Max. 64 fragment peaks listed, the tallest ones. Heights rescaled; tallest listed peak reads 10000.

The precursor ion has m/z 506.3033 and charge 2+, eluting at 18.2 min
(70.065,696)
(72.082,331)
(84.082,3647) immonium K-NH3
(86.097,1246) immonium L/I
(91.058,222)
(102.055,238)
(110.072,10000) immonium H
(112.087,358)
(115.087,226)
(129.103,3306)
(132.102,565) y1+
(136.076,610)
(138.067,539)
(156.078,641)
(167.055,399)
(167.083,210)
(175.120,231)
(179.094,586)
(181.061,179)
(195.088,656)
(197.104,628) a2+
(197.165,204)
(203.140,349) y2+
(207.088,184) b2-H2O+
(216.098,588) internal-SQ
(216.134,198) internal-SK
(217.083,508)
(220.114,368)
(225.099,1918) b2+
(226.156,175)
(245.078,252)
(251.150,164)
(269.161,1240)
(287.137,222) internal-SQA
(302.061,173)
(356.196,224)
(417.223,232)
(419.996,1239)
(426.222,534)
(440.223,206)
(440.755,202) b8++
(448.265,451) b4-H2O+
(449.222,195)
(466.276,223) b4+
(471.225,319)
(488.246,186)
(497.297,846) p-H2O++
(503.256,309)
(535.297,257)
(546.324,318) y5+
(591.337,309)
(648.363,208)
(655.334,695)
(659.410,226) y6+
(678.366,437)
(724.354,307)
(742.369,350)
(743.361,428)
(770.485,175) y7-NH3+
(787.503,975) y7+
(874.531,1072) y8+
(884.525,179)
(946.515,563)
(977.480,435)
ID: HSKIKSQAL, 0.99
Modifications: none | Molecular formula: C44H78N14O13 | Calculated mass: 1010.5873 Da | Precursor mass error: +4.7 ppm | Cleavages seen: 6 of 8 | Precursor neutral mass: 1010.592 Da | Order not fixed by the main ion series: K5-Q7

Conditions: Sample: Homo sapiens. Conditions of this sample: extract: MHC class I immunoprecipitated peptides. Protease digestion: not performed. Mass spectrometer: orbitrap.